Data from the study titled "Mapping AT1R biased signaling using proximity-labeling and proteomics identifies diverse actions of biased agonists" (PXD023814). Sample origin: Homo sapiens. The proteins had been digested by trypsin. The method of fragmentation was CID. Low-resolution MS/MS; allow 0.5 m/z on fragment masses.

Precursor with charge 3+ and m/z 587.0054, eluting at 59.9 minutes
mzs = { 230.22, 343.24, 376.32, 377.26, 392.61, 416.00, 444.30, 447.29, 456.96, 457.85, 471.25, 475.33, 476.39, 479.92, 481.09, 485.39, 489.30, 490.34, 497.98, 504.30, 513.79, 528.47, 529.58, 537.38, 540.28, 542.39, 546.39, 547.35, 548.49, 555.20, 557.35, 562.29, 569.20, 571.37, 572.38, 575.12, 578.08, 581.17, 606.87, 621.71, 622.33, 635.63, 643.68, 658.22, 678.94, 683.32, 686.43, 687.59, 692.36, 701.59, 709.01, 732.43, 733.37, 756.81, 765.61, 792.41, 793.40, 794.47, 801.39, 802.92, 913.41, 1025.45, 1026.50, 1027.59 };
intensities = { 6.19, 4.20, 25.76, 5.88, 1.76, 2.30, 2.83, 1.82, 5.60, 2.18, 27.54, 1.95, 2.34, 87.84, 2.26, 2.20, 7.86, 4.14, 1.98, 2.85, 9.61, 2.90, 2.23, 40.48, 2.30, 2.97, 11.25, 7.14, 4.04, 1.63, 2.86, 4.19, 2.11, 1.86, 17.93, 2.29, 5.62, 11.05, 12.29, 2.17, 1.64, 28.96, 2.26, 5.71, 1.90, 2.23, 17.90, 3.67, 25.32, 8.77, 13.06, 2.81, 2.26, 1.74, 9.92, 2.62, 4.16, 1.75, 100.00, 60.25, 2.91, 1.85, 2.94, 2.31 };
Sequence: none found